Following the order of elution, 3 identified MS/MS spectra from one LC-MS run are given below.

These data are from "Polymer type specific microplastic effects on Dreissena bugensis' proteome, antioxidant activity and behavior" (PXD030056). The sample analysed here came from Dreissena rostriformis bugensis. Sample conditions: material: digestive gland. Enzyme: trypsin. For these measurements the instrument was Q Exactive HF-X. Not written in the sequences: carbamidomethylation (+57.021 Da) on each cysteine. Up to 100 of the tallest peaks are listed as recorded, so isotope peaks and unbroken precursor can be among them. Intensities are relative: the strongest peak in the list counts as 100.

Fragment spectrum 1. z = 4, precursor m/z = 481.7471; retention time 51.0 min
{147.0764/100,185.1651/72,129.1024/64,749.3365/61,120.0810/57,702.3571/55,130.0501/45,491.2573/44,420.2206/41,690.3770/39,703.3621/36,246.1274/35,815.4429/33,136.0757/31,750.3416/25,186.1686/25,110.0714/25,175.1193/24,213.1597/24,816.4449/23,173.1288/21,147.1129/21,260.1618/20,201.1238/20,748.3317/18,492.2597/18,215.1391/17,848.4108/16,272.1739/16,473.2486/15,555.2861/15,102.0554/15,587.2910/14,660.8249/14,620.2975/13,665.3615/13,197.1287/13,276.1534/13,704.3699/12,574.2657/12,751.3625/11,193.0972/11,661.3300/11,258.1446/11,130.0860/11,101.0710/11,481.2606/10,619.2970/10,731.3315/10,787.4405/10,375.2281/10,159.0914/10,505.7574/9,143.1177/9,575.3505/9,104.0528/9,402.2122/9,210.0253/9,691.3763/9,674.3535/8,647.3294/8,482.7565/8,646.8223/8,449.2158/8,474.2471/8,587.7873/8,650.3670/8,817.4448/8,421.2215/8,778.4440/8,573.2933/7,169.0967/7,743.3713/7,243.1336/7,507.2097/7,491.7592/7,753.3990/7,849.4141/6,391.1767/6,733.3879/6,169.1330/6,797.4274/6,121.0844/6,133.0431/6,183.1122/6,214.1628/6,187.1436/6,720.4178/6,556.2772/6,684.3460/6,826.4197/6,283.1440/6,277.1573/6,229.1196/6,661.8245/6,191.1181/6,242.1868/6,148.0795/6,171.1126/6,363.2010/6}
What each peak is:
ion	m/z
y1 +R	175.12
y3 +TS	363.20
y4 +G	420.22
y5 +A	491.26
y11++	647.33
b7++	449.22
b8++ +I	505.76
b9++ +Y	587.29
b10++ +F	660.82
y4-H2O	402.21
y5-H2O	473.25
y12-H2O++	702.36
b4-H2O++	243.13
Q immonium	101.07
E immonium	102.06
M immonium	104.05
H immonium	110.07
F immonium	120.08
Y immonium	136.08
F immonium isotope	121.08
y4 isotope	421.22
y5 isotope	492.26
b9++ isotope	587.79
b10++ isotope	661.33
Best match: MKDKQEHIYFIAGTSR
Est. probability: 99%
Runners-up: -

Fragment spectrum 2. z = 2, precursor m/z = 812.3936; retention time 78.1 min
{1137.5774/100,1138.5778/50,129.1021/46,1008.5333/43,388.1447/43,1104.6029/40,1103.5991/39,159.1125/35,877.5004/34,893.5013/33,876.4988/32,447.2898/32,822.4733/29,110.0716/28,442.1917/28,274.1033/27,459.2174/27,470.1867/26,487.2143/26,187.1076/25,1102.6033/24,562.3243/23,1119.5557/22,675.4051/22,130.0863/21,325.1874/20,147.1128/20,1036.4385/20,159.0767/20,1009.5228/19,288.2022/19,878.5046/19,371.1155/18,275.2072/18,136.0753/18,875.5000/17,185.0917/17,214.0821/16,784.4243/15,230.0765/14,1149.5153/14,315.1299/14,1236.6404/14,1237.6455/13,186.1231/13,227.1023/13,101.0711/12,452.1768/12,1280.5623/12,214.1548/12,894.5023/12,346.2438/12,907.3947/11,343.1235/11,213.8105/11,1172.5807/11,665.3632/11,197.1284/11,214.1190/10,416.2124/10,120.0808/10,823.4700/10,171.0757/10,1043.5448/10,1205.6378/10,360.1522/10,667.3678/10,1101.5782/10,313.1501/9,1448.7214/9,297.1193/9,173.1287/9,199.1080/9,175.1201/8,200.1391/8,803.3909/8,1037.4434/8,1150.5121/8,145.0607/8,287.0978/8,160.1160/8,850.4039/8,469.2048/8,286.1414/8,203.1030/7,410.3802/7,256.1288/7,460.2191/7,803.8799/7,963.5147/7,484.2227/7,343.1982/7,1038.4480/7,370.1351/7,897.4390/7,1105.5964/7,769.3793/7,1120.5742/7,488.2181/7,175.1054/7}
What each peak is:
ion	m/z
y1 +K	147.11
y2 +K	275.21
y3 +A	346.24
y4 +T	447.29
y5 +D	562.32
y6 +L	675.41
y7 +F	822.47
y8 +A	893.50
y9 +D	1008.53
y10 +E	1137.58
y11 +V	1236.64
b2 +TG	159.08
b3 +D	274.10
b4 +N	388.14
b5 +V	487.21
y1-H2O	129.10
y1-NH3	130.09
y8-H2O	875.50
y10-H2O	1119.56
b4-H2O	370.14
b4-NH3	371.12
b5-H2O	469.20
b5-NH3	470.19
a4	360.15
a5	459.22
p-H2O++	803.39
p-NH3++	803.88
internal NV-CO	186.12
internal AK	200.14
internal NV	214.12
internal DN	230.08
internal GDN	287.10
internal DTAK	416.21
F immonium	120.08
a5 isotope	460.22
b5 isotope	488.22
y7 isotope	823.47
y8 isotope	894.50
y10 isotope	1138.58
y11 isotope	1237.65
Best match: TGDNVEDAFLDTAKK
Est. probability: 99%
Runners-up: -

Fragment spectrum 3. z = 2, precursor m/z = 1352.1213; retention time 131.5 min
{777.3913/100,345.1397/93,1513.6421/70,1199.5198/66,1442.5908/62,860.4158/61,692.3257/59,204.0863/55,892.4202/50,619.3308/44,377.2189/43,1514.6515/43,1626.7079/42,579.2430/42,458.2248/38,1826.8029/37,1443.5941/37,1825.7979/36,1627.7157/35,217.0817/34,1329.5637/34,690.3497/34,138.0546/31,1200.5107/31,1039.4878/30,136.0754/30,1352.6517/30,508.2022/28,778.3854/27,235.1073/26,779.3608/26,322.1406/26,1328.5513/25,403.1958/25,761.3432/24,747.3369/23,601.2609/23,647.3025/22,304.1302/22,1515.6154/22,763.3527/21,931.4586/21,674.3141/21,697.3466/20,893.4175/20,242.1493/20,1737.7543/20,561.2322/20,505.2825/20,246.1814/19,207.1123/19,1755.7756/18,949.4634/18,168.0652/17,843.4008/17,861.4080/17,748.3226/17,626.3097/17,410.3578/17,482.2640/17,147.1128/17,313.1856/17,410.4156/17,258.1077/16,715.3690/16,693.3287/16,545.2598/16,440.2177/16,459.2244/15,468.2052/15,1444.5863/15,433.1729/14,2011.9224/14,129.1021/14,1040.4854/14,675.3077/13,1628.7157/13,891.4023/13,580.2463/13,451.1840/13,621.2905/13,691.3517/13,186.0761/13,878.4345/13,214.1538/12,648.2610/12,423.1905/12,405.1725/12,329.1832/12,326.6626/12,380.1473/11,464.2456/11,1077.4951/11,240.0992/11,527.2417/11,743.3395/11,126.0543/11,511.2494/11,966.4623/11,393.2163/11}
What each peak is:
ion	m/z
y1 +K	147.11
y2 +V	246.18
y3 +M	377.22
y4 +Q	505.28
y5 +N	619.33
y6 +A	690.35
y7 +S	777.39
y8 +D	892.42
y9 +F	1039.49
y10 +C	1199.52
y11 +E	1328.55
y12 +N	1442.59
y13 +A	1513.64
y14 +L	1626.71
y16 +AQ	1825.80
y18 +SV	2011.92
b2 +AY	235.11
b3 +S	322.14
b4 +E	451.18
b5 +Q	579.24
b6 +L	692.33
b7 +S	779.36
b8 +V	878.43
b9 +A	949.46
y1-H2O	129.10
y13-H2O++	748.32
y15-NH3	1737.75
b3-H2O	304.13
b4-H2O	433.17
b5-H2O	561.23
b6-H2O	674.31
b6-NH3	675.31
b7-H2O	761.34
b8-H2O	860.42
b8-NH3	861.41
b9-H2O	931.46
a2	207.11
a4	423.19
internal QL-CO	214.15
internal SE	217.08
internal EQ-H2O	240.10
internal QL	242.15
internal EQ	258.11
internal AQL	313.19
internal QLS	329.18
internal SEQ	345.14
internal YSE	380.15
internal SEQL	458.22
internal YSEQ	508.20
Y immonium	136.08
internal SEQL isotope	459.22
b5 isotope	580.25
y6 isotope	691.35
b6 isotope	693.33
y8 isotope	893.42
y9 isotope	1040.49
y11 isotope	1329.56
y12 isotope	1443.59
y12 2nd isotope	1444.59
y13 isotope	1514.65
y14 isotope	1627.72
y14 2nd isotope	1628.72
y16 isotope	1826.80
Best match: AYSEQLSVAQLANECFDSANQMVK
Est. probability: 99%
Runners-up: -